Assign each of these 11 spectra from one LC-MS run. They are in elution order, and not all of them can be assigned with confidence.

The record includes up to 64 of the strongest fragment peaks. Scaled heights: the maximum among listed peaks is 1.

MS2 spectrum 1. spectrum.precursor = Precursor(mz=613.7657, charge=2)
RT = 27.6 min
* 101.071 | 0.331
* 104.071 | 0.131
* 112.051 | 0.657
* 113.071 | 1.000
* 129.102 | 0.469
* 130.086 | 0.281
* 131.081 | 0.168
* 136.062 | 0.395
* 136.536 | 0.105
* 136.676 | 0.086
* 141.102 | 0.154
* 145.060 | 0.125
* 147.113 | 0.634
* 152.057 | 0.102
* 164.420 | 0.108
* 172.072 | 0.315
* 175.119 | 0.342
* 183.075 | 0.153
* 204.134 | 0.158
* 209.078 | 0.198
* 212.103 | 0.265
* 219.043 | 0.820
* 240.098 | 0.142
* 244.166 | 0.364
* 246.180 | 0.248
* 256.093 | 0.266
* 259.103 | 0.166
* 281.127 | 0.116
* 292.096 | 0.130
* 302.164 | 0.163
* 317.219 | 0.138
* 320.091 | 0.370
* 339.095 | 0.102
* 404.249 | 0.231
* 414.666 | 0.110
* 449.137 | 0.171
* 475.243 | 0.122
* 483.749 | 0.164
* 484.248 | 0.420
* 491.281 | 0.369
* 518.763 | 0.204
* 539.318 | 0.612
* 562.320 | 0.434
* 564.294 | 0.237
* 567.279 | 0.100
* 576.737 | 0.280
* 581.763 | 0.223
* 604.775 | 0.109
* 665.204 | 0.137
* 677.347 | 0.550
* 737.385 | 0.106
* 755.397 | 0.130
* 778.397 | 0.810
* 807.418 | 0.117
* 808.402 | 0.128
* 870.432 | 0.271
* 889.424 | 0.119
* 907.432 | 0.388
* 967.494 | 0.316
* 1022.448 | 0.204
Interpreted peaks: 147.113 [y1 +K] | 246.180 [y2 +V] | 317.219 [y3 +A] | 404.249 [y4 +S] | 491.281 [y5 +S] | 562.320 [y6 +A] | 677.347 [y7 +D] | 778.397 [y8 +T] | 907.432 [y9 +E] | 1022.448 [y10 +D] | 320.091 [b2 +(cam)-M(ox)D] | 449.137 [b3 +E] | 665.204 [b5 +TD] | 129.102 [y1-H2O] | 130.086 [y1-NH3] | 889.424 [y9-H2O] | 256.093 [b2-CH4SO] | 292.096 [a2] | 581.763 [parent-CH4SO^2]
Sequences that fit: {"(cam)-M(ox)DETDASSAVK": 0.85, "M(ox)D(cam)ETDASSAVK": 0.05}

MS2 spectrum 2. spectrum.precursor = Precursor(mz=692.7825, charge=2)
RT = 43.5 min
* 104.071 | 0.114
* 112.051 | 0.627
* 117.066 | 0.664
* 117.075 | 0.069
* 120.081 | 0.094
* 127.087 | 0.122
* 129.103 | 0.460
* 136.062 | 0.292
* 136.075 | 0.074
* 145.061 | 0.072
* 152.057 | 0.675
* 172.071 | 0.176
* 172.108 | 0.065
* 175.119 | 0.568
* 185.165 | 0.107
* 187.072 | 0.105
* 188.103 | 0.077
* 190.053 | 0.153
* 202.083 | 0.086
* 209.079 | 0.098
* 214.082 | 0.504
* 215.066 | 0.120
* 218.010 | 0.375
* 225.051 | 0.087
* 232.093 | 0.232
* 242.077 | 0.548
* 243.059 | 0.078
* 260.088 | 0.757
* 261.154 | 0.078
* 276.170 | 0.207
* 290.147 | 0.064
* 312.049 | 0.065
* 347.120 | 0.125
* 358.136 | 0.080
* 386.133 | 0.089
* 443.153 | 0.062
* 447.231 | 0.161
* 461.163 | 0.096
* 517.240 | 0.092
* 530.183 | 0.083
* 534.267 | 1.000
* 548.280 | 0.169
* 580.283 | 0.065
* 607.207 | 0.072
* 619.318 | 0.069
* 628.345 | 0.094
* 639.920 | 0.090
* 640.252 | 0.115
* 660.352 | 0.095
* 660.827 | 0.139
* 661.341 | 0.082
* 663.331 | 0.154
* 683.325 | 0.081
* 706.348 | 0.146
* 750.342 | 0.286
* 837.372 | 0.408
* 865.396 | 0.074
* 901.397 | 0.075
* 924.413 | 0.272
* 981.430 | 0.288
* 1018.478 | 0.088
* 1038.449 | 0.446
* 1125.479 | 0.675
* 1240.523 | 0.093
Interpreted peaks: 175.119 [y1 +R] | 290.147 [y2 +D] | 534.267 [y4 +PF] | 750.342 [y6 +SE] | 837.372 [y7 +S] | 924.413 [y8 +S] | 981.430 [y9 +G] | 1038.449 [y10 +G] | 1125.479 [y11 +S] | 145.061 [b1 +(cam)-S] | 260.088 [b2 +D] | 347.120 [b3 +S] | 461.163 [b5 +GG] | 517.240 [y4-NH3] | 242.077 [b2-H2O] | 386.133 [b4-H2O] | 443.153 [b5-H2O] | 530.183 [b6-H2O] | 117.066 [a1] | 232.093 [a2] | 202.083 [internal-SGG] | 120.081 [imm. F]
Sequences that fit: {"(cam)-SDSGGSSSEPFDR": 0.70, "SD(cam)SGGSSSEPFDR": 0.15}

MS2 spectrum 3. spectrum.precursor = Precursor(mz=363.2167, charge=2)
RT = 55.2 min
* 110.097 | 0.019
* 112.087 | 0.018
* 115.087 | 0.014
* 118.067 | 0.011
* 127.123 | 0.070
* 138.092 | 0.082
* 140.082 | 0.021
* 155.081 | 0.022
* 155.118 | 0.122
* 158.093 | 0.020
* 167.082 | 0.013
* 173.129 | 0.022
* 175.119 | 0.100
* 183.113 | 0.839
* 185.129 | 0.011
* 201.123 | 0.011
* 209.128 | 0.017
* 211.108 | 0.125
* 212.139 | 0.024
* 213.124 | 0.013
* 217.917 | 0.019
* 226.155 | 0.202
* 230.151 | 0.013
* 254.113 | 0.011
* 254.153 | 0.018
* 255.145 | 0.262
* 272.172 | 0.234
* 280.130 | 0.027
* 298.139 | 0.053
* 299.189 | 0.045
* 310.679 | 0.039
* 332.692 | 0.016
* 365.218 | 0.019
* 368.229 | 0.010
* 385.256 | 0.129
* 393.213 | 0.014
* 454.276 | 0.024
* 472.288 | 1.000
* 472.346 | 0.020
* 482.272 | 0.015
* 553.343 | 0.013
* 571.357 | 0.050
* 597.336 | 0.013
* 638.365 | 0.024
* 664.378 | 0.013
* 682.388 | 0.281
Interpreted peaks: 175.119 [y1 +R] | 272.172 [y2 +P] | 385.256 [y3 +L] | 571.357 [y5 +SV] | 155.081 [b2 +AT(-h2o)] | 158.093 [y1-NH3] | 255.145 [y2-NH3] | 368.229 [y3-NH3] | 553.343 [y5-H2O] | 112.087 [imm. R-NH3]
Sequences that fit: {"AT(-h2o)SVLPR": 0.50, "AT(-h2o)VSLPR": 0.35}

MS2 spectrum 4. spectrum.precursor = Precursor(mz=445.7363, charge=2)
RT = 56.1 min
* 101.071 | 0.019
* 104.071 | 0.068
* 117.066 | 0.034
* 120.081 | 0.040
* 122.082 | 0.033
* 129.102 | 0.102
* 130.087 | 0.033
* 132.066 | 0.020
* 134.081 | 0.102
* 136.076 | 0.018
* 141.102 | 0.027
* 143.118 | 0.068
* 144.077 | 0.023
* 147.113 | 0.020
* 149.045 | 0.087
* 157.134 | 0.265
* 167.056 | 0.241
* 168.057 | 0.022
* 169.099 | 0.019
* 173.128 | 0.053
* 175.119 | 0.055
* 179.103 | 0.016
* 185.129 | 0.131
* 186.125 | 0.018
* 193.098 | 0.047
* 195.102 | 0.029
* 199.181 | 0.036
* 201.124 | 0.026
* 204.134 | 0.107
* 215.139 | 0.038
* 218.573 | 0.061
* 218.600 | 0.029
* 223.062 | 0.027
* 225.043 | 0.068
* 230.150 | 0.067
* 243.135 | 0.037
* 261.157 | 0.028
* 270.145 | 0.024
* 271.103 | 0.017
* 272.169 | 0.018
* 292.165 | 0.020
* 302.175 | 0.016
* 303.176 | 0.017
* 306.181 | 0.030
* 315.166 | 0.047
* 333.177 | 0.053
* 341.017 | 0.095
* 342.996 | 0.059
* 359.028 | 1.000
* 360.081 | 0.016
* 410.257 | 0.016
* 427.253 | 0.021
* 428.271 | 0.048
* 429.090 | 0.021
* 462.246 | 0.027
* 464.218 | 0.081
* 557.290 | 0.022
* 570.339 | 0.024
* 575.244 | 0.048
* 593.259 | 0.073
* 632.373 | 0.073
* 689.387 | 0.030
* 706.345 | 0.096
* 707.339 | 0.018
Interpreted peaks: 147.113 [y1 +K] | 333.177 [y2 +E(cam)] | 464.218 [y3 +M] | 593.259 [y4 +E] | 706.345 [y5 +I] | 185.129 [b2 +AL] | 427.253 [b4 +IE] | 129.102 [y1-H2O] | 130.087 [y1-NH3] | 315.166 [y2-H2O] | 575.244 [y4-H2O] | 157.134 [a2]
Sequences that fit: {"ALIEME(cam)K": 0.75}

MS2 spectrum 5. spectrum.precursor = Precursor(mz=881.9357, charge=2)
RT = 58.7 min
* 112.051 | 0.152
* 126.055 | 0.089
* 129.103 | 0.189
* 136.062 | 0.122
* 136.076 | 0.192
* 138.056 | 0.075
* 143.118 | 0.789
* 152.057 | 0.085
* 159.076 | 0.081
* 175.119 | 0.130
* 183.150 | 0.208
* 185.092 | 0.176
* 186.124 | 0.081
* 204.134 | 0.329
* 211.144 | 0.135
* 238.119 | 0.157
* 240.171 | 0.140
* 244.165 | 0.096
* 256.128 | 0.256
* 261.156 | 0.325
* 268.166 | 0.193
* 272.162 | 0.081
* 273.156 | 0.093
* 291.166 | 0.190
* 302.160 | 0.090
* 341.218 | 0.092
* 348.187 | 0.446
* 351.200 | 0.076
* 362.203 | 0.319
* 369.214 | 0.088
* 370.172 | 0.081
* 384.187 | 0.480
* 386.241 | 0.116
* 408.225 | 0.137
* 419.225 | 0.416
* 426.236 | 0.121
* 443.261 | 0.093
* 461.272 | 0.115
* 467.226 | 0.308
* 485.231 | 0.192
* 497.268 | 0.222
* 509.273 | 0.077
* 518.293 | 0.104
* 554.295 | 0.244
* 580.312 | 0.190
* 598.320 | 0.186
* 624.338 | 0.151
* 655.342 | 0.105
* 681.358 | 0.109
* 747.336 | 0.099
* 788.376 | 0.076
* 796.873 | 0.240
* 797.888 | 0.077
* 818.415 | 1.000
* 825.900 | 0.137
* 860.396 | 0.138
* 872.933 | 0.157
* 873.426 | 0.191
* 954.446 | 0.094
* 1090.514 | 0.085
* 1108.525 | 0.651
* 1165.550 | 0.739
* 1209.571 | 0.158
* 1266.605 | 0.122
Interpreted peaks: 204.134 [y2 +GK] | 291.166 [y3 +S] | 362.203 [y4 +A] | 461.272 [y5 +V] | 624.338 [y6 +Y] | 1108.525 [y11] | 1209.571 [y12 +T] | 268.166 [b2 +(cam)-LP] | 426.236 [b4 +SA] | 554.295 [b5 +Q] | 655.342 [b6 +T] | 129.103 [y1-H2O] | 186.124 [y2-H2O] | 273.156 [y3-H2O] | 443.261 [y5-H2O] | 1090.514 [y11-H2O] | 788.376 [y16-NH3^2] | 408.225 [b4-H2O] | 143.118 [a1] | 240.171 [a2] | 872.933 [parent-H2O^2] | 873.426 [parent-NH3^2] | 238.119 [internal-PSA-H2O] | 256.128 [internal-PSA] | 370.172 [internal-TPNG] | 384.187 [internal-PSAQ] | 136.076 [imm. Y]
Sequences that fit: {"(cam)-LPSAQTPNGTDYVASGK": 0.55, "LPSAQTPNGTD(cam)YVASGK": 0.15}

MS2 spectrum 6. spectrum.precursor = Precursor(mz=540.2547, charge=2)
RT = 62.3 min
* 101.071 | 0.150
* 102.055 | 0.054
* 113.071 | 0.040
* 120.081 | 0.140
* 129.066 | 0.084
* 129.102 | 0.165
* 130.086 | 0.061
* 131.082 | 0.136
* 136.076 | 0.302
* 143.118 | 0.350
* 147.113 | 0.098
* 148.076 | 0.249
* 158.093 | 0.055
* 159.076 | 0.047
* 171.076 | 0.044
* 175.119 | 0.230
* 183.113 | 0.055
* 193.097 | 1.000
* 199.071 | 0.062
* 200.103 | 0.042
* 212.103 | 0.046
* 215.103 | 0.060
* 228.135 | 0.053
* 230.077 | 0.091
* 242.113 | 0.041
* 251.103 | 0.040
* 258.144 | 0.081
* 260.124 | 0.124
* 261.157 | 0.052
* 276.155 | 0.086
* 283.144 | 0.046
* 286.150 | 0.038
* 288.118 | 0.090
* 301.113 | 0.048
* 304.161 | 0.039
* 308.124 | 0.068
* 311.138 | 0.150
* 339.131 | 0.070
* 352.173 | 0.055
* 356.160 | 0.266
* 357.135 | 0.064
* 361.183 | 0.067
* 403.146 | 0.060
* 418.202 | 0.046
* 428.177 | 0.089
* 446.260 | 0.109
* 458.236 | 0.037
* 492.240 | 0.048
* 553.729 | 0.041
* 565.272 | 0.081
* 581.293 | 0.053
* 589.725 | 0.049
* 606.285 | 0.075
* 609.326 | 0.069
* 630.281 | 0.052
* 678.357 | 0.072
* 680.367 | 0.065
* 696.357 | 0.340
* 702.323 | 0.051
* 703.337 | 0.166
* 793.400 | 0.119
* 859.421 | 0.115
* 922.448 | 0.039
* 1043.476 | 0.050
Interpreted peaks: 147.113 [y1 +K] | 276.155 [y2 +E] | 446.260 [y4 +GL] | 609.326 [y5 +Y] | 696.357 [y6 +S] | 859.421 [y7 +Y] | 129.102 [y1-H2O] | 130.086 [y1-NH3] | 258.144 [y2-H2O] | 193.097 [a1] | 356.160 [a2] | 308.124 [internal-SYG] | 102.055 [imm. E] | 136.076 [imm. Y]
Sequences that fit: {"(cam)-YYSYGLEK": 0.90}

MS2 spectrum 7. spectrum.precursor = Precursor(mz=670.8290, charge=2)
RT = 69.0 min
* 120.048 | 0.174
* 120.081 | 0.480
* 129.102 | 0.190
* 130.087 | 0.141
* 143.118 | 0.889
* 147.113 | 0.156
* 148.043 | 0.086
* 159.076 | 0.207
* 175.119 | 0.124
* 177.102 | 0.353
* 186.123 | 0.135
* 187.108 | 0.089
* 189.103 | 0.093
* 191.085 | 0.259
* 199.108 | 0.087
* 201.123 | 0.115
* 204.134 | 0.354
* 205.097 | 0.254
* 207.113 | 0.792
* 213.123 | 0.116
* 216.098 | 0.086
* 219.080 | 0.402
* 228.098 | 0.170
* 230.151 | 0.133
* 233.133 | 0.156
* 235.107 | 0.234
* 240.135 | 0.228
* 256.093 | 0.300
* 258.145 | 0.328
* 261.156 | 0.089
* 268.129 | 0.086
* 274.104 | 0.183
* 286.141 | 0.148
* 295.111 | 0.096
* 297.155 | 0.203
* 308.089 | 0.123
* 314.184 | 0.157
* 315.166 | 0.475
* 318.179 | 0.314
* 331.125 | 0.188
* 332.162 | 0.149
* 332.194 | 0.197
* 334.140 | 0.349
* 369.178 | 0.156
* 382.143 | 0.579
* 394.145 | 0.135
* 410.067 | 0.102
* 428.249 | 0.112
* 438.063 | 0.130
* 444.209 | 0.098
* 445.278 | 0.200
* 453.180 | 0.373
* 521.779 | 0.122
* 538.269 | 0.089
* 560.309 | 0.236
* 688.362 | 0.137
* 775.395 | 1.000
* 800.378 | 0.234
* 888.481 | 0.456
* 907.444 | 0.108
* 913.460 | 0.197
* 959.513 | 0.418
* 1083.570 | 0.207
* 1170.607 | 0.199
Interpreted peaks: no assignments
Sequences that fit: unassigned

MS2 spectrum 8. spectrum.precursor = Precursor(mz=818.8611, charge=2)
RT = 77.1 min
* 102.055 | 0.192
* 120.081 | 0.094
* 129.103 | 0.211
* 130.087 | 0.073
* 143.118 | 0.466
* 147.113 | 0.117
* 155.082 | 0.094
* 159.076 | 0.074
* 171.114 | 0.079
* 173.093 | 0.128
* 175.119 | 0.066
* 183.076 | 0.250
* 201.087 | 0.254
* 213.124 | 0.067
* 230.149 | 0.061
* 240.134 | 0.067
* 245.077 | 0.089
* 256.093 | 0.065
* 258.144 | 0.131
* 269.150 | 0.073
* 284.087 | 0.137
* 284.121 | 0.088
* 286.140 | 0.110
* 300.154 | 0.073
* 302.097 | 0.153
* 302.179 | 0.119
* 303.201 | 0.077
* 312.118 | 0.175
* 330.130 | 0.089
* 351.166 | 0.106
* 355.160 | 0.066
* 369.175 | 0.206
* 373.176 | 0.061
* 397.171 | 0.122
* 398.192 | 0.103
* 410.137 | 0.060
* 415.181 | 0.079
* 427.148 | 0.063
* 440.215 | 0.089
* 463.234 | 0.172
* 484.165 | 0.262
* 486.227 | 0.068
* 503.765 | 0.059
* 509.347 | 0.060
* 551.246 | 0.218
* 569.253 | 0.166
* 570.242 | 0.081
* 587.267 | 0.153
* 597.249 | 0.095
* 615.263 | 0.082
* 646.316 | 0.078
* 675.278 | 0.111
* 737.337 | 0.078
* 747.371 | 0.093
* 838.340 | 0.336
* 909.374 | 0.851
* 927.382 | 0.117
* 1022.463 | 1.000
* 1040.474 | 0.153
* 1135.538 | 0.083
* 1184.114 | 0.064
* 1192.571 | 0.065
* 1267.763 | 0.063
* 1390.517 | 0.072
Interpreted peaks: 147.113 [y1 +K] | 303.201 [y3 +GV] | 463.234 [y4 +C(cam)] | 675.278 [y6 +D(-h2o)D] | 838.340 [y7 +Y] | 909.374 [y8 +A] | 1022.463 [y9 +I] | 1135.538 [y10 +I] | 1192.571 [y11 +G] | 201.087 [b2 +EA] | 330.130 [b3 +E] | 615.263 [b6 +DGI] | 129.103 [y1-H2O] | 130.087 [y1-NH3] | 183.076 [b2-H2O] | 312.118 [b3-H2O] | 427.148 [b4-H2O] | 484.165 [b5-H2O] | 597.249 [b6-H2O] | 102.055 [a1] | 173.093 [a2] | 587.267 [a6] | 143.118 [internal-GI-CO] | 171.114 [internal-GI] | 245.077 [internal-ED] | 284.087 [internal-EDG-H2O] | 286.140 [internal-DGI] | 302.097 [internal-EDG] | 415.181 [internal-EDGI]
Sequences that fit: {"EAEDGIIAYD(-h2o)DC(cam)GVK": 0.45, "EAEDGIIAYDD(-h2o)C(cam)GVK": 0.45}

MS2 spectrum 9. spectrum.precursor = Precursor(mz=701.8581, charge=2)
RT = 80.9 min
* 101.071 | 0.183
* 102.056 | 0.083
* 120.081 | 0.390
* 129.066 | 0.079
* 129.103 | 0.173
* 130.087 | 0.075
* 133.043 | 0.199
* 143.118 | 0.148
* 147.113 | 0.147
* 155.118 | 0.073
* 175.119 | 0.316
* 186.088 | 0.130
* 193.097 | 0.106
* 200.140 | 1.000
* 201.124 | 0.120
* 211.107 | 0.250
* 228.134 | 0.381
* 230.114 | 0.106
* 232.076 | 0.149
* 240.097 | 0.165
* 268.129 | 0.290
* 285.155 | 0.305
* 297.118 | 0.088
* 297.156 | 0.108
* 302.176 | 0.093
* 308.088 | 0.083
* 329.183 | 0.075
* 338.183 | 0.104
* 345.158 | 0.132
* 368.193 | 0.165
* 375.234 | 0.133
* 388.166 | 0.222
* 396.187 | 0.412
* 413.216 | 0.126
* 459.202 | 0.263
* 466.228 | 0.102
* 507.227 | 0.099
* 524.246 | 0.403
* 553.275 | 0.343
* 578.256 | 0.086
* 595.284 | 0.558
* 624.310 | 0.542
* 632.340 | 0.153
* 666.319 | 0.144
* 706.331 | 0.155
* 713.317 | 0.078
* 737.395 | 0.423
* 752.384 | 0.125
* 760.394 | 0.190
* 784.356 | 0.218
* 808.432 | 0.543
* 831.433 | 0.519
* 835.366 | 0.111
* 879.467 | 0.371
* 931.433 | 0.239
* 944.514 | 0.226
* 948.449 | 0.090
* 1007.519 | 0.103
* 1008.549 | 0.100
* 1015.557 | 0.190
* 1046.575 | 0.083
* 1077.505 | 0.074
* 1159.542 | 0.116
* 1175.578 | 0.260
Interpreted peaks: 175.119 [y1 +R] | 338.183 [y2 +Y] | 553.275 [y4 +SQ] | 624.310 [y5 +A] | 737.395 [y6 +L] | 808.432 [y7 +A] | 879.467 [y8 +A] | 1007.519 [y9 +Q] | 1175.578 [y11 +GQ(-nh3)] | 228.134 [b2 +LN] | 285.155 [b3 +G] | 396.187 [b4 +Q(-nh3)] | 524.246 [b5 +Q] | 595.284 [b6 +A] | 666.319 [b7 +A] | 211.107 [b2-NH3] | 268.129 [b3-NH3] | 578.256 [b6-NH3] | 200.140 [a2] | 368.193 [a4] | 240.097 [internal-Q(-nh3)Q] | 297.118 [internal-GQ(-nh3)Q] | 101.071 [imm. Q]
Sequences that fit: {"LNGQ(-nh3)QAALASQYR": 0.55, "LNGQQ(-nh3)AALASQYR": 0.20}

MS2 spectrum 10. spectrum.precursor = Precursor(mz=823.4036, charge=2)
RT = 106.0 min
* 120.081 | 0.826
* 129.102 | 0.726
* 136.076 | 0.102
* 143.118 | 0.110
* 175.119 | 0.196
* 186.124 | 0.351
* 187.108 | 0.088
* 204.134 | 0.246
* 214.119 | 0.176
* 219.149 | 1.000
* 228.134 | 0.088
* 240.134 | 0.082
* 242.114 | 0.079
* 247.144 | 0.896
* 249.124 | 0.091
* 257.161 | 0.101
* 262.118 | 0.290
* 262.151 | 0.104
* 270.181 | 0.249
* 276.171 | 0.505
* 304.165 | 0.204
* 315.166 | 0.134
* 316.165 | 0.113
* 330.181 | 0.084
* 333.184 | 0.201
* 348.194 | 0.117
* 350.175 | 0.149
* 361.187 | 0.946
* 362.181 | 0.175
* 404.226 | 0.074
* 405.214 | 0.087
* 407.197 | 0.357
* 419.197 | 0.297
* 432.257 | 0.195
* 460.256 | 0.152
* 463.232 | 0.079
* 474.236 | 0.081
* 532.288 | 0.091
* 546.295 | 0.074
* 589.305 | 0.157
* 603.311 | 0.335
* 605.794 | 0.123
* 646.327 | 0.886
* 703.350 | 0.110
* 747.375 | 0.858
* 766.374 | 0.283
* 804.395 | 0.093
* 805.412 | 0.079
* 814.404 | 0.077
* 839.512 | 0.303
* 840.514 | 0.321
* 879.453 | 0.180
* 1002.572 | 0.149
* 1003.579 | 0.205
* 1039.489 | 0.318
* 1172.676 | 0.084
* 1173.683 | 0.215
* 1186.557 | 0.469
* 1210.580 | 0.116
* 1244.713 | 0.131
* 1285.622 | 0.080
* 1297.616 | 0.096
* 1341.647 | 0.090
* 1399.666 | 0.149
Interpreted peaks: 204.134 [y1 +K(cam)] | 603.311 [y5] | 766.374 [y6 +Y] | 879.453 [y7 +L] | 1039.489 [y8 +C(cam)] | 1186.557 [y9 +F] | 1285.622 [y10 +V] | 1399.666 [y11 +N] | 247.144 [b2 +VF] | 361.187 [b3 +N] | 460.256 [b4 +V] | 186.124 [y1-H2O] | 187.108 [y1-NH3] | 315.166 [y2-H2O] | 219.149 [a2] | 814.404 [parent-H2O^2] | 214.119 [internal-NV] | 262.118 [internal-FN] | 120.081 [imm. F] | 136.076 [imm. Y]
Sequences that fit: {"VFNVFC(cam)LYGNVEK(cam)": 0.65, "VFNVFC(cam)LYGNVE(cam)K": 0.10}

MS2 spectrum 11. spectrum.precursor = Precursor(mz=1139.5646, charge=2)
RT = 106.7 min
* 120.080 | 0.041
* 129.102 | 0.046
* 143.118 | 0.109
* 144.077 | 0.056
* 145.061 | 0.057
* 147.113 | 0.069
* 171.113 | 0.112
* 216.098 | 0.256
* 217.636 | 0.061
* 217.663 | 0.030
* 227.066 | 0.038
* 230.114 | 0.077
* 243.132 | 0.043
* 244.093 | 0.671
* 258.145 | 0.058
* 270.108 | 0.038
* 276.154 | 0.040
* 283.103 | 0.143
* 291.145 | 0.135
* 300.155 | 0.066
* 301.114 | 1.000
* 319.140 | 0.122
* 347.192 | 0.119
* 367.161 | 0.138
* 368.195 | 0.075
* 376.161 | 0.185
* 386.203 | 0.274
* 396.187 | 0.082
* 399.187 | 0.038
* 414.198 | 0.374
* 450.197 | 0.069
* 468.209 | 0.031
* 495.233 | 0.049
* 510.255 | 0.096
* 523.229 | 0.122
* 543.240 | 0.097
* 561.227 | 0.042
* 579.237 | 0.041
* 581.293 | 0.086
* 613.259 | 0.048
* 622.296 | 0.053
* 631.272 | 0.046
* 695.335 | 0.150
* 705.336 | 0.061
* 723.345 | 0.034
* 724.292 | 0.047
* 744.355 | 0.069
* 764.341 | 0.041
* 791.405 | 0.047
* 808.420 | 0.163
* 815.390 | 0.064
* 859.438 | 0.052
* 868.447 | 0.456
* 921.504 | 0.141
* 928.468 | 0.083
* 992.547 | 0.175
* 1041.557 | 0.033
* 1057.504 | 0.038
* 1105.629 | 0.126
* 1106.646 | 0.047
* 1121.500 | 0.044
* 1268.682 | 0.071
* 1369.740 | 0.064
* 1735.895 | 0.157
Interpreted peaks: 147.113 [y1 +K] | 276.154 [y2 +E] | 347.192 [y3 +A] | 510.255 [y4 +Y] | 581.293 [y5 +A] | 695.335 [y6 +N] | 808.420 [y7 +L] | 921.504 [y8 +L] | 992.547 [y9 +A] | 1105.629 [y10 +L] | 1268.682 [y11 +Y] | 1369.740 [y12 +T] | 791.405 [y14^2 +PD] | 1735.895 [y16 +PG] | 868.447 [y16^2] | 244.093 [b2 +(cam)-DA] | 301.114 [b3 +G] | 414.198 [b4 +I] | 543.240 [b5 +E] | 129.102 [y1-H2O] | 258.145 [y2-H2O] | 859.438 [y16-H2O^2] | 283.103 [b3-H2O] | 396.187 [b4-H2O] | 145.061 [a1] | 216.098 [a2] | 386.203 [a4] | 143.118 [internal-GI-CO] | 171.113 [internal-GI] | 243.132 [internal-IE] | 270.108 [internal-GPD] | 300.155 [internal-GIE] | 367.161 [internal-PGPD] | 468.209 [internal-PGPDT] | 631.272 [internal-PGPDTY]
Sequences that fit: {"(cam)-DAGIEPGPDTYLALLNAYAEK": 0.60, "D(cam)AGIEPGPDTYLALLNAYAEK": 0.15}

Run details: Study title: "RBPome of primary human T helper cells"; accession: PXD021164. The analysed material came from Homo sapiens. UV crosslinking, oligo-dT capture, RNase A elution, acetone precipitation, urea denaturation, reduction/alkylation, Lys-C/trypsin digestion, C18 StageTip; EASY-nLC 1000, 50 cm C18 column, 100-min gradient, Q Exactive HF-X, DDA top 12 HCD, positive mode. The proteins were cleaved with trypsin. The fragmentation method was HCD.